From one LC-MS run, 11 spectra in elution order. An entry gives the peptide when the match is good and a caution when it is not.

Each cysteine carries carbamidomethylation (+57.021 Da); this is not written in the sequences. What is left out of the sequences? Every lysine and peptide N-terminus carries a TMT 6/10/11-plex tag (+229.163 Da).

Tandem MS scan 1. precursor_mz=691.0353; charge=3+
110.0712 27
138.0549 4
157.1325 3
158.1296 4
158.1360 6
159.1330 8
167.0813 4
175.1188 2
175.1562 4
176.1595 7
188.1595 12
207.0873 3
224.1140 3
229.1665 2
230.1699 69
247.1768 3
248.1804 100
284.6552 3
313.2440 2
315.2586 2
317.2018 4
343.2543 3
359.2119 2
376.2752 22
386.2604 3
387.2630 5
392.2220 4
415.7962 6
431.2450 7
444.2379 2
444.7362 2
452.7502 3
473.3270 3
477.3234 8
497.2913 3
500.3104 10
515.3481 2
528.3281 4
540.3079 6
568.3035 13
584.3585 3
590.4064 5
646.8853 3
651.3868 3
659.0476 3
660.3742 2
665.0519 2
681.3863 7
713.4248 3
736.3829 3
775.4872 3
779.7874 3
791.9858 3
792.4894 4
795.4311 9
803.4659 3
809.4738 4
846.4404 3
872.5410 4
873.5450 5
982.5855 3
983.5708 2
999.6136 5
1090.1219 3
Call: SNHLNHVS[Phospho]PGQLTK as its M+1 isotope
P(correct): 99%
Share of listed intensity explained: 41%
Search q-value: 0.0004
Precursor neutral mass: 2070.084 Da (M+1 peak)
What each peak is:
110.0712	H immonium
230.1699	cleaved tag
284.6552	b3++
317.2018	b1
376.2752	y1
431.2450	b2
477.3234	y2
540.3079	a3
568.3035	b3
590.4064	y3
681.3863	b4
775.4872	y5
795.4311	b5
872.5410	y6
873.5450	y6 isotope

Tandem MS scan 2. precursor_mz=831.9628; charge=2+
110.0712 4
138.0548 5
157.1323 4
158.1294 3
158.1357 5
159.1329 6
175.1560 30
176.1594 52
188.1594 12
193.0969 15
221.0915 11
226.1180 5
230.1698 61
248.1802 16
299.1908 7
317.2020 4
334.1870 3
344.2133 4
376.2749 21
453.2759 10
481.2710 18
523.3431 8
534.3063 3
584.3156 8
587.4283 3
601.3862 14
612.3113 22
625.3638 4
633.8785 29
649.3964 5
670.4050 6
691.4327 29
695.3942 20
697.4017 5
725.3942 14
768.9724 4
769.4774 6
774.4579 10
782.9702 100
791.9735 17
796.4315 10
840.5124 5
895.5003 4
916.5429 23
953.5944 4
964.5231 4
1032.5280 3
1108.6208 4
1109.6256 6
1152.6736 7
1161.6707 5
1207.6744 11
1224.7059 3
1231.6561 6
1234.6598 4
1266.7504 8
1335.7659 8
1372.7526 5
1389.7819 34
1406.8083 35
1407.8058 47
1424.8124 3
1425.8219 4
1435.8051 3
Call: S[Phospho]PPRPQPAFK
P(correct): 99%
Share of listed intensity explained: 35%
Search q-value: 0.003
Precursor neutral mass: 1661.911 Da
Specificity: one end was not made by the enzyme
What each peak is:
230.1698	cleaved tag
376.2749	y1
523.3431	y2
625.3638	y9-NH3++
633.8785	y9++
649.3964	b4-H3PO4
691.4327	y4
782.9702	prec-H3PO4++
916.5429	y6
1152.6736	y8-NH3
1266.7504	y9

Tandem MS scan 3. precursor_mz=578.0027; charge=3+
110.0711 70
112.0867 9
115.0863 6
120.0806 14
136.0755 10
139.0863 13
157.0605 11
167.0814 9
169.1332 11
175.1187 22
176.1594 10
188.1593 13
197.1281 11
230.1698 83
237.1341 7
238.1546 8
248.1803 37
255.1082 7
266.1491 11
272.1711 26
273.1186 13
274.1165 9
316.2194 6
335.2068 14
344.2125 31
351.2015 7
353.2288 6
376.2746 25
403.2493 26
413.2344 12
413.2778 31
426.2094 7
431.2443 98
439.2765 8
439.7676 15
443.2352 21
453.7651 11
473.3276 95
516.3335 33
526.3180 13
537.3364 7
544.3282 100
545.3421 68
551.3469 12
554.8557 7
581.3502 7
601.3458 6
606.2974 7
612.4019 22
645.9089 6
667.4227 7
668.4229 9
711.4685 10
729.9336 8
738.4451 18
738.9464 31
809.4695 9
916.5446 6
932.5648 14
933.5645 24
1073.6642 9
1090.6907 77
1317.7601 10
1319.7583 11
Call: NSIPVS[Phospho]PVRPK
P(correct): 99%
Share of listed intensity explained: 58%
Precursor neutral mass: 1730.986 Da
What each peak is:
112.0867	R-NH3 immonium
169.1332	internal-PV-CO
197.1281	internal-PV
230.1698	cleaved tag
316.2194	a1
344.2125	b1
353.2288	internal-PVR
376.2746	y1
403.2493	a2
413.2344	b2-H2O
413.2778	y5++
431.2443	b2
473.3276	y2
516.3335	a3
526.3180	b3-H2O
544.3282	b3
545.3421	prec-H3PO4+++
581.3502	b9-H3PO4++
612.4019	y3-NH3
645.9089	y10-H3PO4++
711.4685	y4-NH3
809.4695	b6-H3PO4
1090.6907	y8-H3PO4

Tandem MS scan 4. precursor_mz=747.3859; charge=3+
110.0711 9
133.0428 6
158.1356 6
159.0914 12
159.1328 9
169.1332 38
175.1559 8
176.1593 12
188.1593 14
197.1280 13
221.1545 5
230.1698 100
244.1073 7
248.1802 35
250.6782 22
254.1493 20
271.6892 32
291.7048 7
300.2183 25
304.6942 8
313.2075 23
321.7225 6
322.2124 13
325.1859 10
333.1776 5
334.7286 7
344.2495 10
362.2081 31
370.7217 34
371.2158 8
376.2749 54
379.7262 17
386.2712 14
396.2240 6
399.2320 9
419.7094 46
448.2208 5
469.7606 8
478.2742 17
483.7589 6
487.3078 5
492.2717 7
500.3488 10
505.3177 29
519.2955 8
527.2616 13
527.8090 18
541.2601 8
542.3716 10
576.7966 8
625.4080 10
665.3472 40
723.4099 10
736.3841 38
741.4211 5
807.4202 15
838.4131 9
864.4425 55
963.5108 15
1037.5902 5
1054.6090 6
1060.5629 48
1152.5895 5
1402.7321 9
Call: RRT[Phospho]N[Deamidated]GWVPVGAACEK
P(correct): 90%
Share of listed intensity explained: 66%
Precursor neutral mass: 2239.136 Da
What each peak is:
133.0428	C(cam) immonium
159.0914	W immonium
169.1332	internal-VP-CO
197.1280	internal-VP
230.1698	cleaved tag
244.1073	internal-GW
254.1493	internal-PVG
271.6892	b2++
313.2075	b3-H3PO4++
325.1859	internal-PVGA
333.1776	y3++
370.7217	b4-H3PO4++
376.2749	y1
386.2712	b1
396.2240	internal-PVGAA
399.2320	b5-H3PO4++
419.7094	b4++
448.2208	b5++
487.3078	y2-H2O
492.2717	b6-H3PO4++
505.3177	y2
541.2601	b6++
542.3716	b2
625.4080	b3-H3PO4
665.3472	y3
736.3841	y4
807.4202	y5
838.4131	b4
864.4425	y6
963.5108	y7
1060.5629	y8
1402.7321	y11

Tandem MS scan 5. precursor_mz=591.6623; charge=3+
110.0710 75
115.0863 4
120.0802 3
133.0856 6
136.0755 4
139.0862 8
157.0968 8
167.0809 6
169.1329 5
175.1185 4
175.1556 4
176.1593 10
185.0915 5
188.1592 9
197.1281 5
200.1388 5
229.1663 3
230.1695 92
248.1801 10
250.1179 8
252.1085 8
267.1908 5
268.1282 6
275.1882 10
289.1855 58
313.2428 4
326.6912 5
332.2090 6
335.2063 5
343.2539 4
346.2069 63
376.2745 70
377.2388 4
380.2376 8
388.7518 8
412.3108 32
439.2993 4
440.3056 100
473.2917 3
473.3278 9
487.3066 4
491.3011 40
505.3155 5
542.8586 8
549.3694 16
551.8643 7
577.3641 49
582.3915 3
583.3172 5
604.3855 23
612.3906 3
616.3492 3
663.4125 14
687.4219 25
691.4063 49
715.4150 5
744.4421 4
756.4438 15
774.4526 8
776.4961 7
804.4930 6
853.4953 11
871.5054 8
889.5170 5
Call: PIHNIPST[Phospho]LDK
P(correct): 85%
Close rivals: PIHNIPS[Phospho]TLDK (prob. 15%)
The fragments leave the site open.
Share of listed intensity explained: 76%
Precursor neutral mass: 1771.965 Da
Specificity: one end was not made by the enzyme
What each peak is, taking the likeliest candidate:
110.0710	H immonium
157.0968	internal-PS-CO
167.0809	internal-PS-H2O
185.0915	internal-PS
230.1695	cleaved tag
252.1085	internal-HN
289.1855	b3++
346.2069	b4++
376.2745	y1
412.3108	a2
440.3056	b2
473.2917	y2-H2O
491.3011	y2
549.3694	a3
577.3641	b3
604.3855	y3
663.4125	a4
687.4219	y4-H3PO4
691.4063	b4
774.4526	y5-H3PO4
776.4961	a5
804.4930	b5
871.5054	y6-H3PO4

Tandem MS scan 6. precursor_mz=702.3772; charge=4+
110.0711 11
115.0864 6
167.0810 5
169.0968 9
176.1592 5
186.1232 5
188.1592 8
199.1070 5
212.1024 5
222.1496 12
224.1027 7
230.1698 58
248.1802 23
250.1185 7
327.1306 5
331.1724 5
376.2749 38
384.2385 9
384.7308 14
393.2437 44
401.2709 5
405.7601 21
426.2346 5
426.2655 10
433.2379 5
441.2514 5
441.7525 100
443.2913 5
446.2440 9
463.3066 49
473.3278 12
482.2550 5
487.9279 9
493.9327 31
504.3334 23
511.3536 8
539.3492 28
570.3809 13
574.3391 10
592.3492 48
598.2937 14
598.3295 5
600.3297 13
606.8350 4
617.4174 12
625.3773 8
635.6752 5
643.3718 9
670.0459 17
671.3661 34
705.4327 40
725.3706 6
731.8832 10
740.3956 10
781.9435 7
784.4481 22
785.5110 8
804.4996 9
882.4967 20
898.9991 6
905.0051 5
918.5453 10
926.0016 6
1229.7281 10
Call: GRLPNN[Deamidated]S[Phospho]SRPSTPTINVLESK
P(correct): 65%
Close rivals: GRLPN[Deamidated]NS[Phospho]SRPSTPTINVLESK (prob. 25%)
Precursor neutral mass: 2805.480 Da
What each peak is, taking the likeliest candidate:
199.1070	internal-TP
212.1024	internal-PN
222.1496	b2++
230.1698	cleaved tag
327.1306	internal-PNN[Deamidated]
376.2749	y1
384.2385	b5++
426.2346	internal-PTIN
426.2655	b2-NH3
433.2379	b6-NH3++
441.7525	b6++
443.2913	b2
463.3066	y2
539.3492	b3-NH3
574.3391	y3-H2O
592.3492	y3
705.4327	y4
740.3956	b12-H3PO4++
804.4996	y5
882.4967	b6
918.5453	y6
1229.7281	y9

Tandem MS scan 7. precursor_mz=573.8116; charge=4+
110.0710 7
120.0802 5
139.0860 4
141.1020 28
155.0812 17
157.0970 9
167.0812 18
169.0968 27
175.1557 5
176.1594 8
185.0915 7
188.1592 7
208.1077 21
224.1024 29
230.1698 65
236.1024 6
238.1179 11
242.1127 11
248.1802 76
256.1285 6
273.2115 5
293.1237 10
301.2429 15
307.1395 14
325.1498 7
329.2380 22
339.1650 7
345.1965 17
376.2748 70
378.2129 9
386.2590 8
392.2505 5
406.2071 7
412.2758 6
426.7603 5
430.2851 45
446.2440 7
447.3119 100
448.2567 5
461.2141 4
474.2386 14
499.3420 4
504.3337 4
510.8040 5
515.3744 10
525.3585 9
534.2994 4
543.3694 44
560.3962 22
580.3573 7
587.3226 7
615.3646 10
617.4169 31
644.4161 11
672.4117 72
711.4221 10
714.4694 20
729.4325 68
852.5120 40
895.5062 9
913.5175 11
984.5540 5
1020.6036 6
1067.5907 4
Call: VTLEGPSATAPASS[Phospho]PGLAK
P(correct): 75%
Close rivals: VTLEGPSAT[Phospho]APASSPGLAK (prob. 15%); VTLEGPSATAPAS[Phospho]SPGLAK (prob. 5%)
The fragments leave the site open.
Precursor neutral mass: 2291.217 Da
What each peak is, taking the likeliest candidate:
141.1020	internal-AP-CO
155.0812	internal-GP
157.0970	internal-PS-CO
167.0812	internal-PS-H2O
169.0968	internal-AP
185.0915	internal-PS
224.1024	internal-GPS-H2O
230.1698	cleaved tag
238.1179	internal-PSA-H2O
242.1127	internal-GPS
256.1285	internal-PSA
301.2429	a1
329.2380	b1
376.2748	y1
392.2505	y6-H3PO4++
412.2758	b2-H2O
430.2851	b2
447.3119	y2
515.3744	a3
525.3585	b3-H2O
543.3694	b3
560.3962	y3
617.4169	y4
644.4161	a4
672.4117	b4
711.4221	b5-H2O
714.4694	y5
729.4325	b5
895.5062	b7-H2O
913.5175	b7
984.5540	b8
1067.5907	b9-H2O

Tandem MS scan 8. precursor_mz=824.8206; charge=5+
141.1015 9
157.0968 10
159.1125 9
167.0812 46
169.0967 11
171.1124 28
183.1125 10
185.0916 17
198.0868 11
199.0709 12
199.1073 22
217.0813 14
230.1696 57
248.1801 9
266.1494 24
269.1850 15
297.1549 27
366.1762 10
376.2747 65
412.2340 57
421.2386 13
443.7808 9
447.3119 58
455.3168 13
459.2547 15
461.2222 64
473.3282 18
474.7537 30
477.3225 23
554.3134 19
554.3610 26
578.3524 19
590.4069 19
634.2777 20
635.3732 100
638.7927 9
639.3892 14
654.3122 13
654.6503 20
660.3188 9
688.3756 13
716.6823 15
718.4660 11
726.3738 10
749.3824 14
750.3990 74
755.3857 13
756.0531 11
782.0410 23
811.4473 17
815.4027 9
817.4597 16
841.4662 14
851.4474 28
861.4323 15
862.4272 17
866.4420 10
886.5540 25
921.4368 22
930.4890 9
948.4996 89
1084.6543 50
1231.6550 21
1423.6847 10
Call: RVS[Phospho]GPDPKPGSNCSPAQSVLSEVPSVPTN[Deamidated]GMAK as its M+1 isotope
P(correct): 90%
Share of listed intensity explained: 64%
Precursor neutral mass: 4119.067 Da (M+1 peak)
What each peak is:
141.1015	internal-PA-CO
157.0968	internal-SP-CO
167.0812	internal-SP-H2O
169.0967	internal-PA
171.1124	internal-PT-CO
185.0916	internal-SP
199.0709	internal-SE-H2O
199.1073	internal-PT
217.0813	internal-SE
230.1696	cleaved tag
297.1549	internal-PAQ
376.2747	y1
412.2340	b6-H3PO4++
447.3119	y2
455.3168	internal-PK
459.2547	b8+++
461.2222	b6++
474.7537	y7++
554.3610	b3-H3PO4
578.3524	y3
635.3732	y4
639.3892	b8-H3PO4++
688.3756	b8++
750.3990	y5
851.4474	y6
921.4368	b6
930.4890	y7-H2O
948.4996	y7
1231.6550	y10

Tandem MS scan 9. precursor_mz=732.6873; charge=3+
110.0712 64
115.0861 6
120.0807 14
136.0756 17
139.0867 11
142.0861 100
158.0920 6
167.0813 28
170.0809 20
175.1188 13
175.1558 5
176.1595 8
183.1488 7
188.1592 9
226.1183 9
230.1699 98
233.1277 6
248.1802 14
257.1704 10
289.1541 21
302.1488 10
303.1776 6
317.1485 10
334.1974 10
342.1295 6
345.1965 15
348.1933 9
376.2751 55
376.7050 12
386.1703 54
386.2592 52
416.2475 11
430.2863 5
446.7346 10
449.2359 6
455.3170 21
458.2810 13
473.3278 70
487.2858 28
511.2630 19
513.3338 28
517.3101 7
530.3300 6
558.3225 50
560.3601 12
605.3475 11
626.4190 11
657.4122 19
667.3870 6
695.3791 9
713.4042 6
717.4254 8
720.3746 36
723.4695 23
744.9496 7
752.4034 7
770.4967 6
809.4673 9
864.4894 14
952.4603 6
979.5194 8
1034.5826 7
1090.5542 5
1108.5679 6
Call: WAAHGAS[Phospho]PEDFSLTLGAR as its M+1 isotope
P(correct): 99%
Share of listed intensity explained: 34%
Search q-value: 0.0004
Precursor neutral mass: 2195.040 Da (M+1 peak)
What each peak is:
110.0712	H immonium
120.0807	F immonium
158.0920	y1-NH3
175.1188	y1
230.1699	cleaved tag
303.1776	y3
342.1295	internal-PED
348.1933	b4++
376.7050	b5++
416.2475	b1
446.7346	b7-H3PO4++
449.2359	internal-FSLT
487.2858	b2
517.3101	y5
530.3300	a3
558.3225	b3
667.3870	a4
695.3791	b4
717.4254	y7
752.4034	b5
864.4894	y8
979.5194	y9
1090.5542	y10-H2O
1108.5679	y10

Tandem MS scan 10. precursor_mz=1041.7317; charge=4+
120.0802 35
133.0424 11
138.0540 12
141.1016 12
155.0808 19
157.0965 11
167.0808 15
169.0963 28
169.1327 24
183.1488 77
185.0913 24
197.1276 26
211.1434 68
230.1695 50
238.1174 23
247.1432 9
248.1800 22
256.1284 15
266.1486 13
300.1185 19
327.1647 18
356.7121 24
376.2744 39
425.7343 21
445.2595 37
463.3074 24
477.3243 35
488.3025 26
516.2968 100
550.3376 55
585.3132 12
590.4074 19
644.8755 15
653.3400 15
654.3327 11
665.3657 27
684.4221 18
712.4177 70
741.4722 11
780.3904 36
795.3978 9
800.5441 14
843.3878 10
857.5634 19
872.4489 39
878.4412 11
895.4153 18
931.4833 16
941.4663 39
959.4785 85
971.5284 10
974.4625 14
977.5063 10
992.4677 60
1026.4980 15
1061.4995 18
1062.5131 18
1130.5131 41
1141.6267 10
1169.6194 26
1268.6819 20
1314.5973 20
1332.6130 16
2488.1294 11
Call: SQAPVCSPLVFSDPLM[Oxidation]GPASASSSNPSSS[Phospho]PDDDSSK as its M+1 isotope
P(correct): 75%
Close rivals: SQAPVCSPLVFSDPLM[Oxidation]GPASASSSNPSS[Phospho]SPDDDSSK as its M+1 isotope (prob. 5%)
The fragments leave the site open.
Precursor neutral mass: 4162.898 Da (M+1 peak)
What each peak is, taking the likeliest candidate:
120.0802	F immonium
133.0424	C(cam) immonium
141.1016	internal-AP-CO
155.0808	internal-GP
157.0965	internal-SP-CO
167.0808	internal-SP-H2O
169.0963	internal-AP
169.1327	internal-PV-CO
183.1488	internal-PL-CO
185.0913	internal-SP
197.1276	internal-PV
211.1434	internal-PL
230.1695	cleaved tag
238.1174	internal-PAS-H2O
247.1432	internal-VF
256.1284	internal-PAS
300.1185	internal-SDP
327.1647	internal-PASA
376.2744	y1
445.2595	b2
463.3074	y2
488.3025	a3
516.2968	b3
550.3376	y3
665.3657	y4
684.4221	a5
712.4177	b5
780.3904	y5
872.4489	b6
895.4153	y6
931.4833	a7
941.4663	b7-H2O
959.4785	b7
974.4625	y7-H2O
992.4677	y7
1061.4995	y8-H3PO4
1141.6267	a9
1169.6194	b9
1268.6819	b10
1332.6130	y11-H3PO4

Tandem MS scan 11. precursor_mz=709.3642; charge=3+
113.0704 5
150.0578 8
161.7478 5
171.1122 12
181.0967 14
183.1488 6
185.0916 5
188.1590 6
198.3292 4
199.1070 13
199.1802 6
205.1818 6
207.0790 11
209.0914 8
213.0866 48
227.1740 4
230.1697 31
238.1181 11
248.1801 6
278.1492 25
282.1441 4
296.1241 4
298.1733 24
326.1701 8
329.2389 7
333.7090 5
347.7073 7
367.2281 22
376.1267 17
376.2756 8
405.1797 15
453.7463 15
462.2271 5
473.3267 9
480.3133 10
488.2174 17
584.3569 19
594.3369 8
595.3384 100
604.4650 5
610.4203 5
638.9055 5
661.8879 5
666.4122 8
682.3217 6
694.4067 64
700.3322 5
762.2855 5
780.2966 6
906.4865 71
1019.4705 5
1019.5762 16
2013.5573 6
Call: HLDVPDIIITPPT[Phospho]PTGM
P(correct): 80%
Close rivals: HLDVPDIIIT[Phospho]PPTPTGM (prob. 15%)
The fragments leave the site open.
Precursor neutral mass: 2125.071 Da
What each peak is, taking the likeliest candidate:
150.0578	y1
171.1122	internal-TP-CO
181.0967	internal-TP-H2O
185.0916	internal-PD-CO
199.1070	internal-TP
199.1802	internal-II-CO
207.0790	y2
213.0866	internal-PD
227.1740	internal-II
230.1697	cleaved tag
298.1733	b3++
326.1701	internal-PDI
347.7073	b4++
367.2281	b1
376.1267	internal-PPT[Phospho]
405.1797	y4
453.7463	b6++
480.3133	b2
488.2174	y5-H3PO4
595.3384	b3
666.4122	a4
682.3217	y7-H3PO4
694.4067	b4
762.2855	y7-H2O
780.2966	y7
906.4865	b6
1019.5762	b7

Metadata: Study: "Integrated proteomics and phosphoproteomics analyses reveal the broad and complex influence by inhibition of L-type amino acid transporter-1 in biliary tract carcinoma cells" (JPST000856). In terms of species, the sample is from Homo sapiens. Conditions of this sample: strain: KKU-213; material: biliary tract cancer cells; extract: IMAC phosphopeptide enrichment. Enzyme used for proteolysis: trypsin. MS/MS acquired on Q Exactive.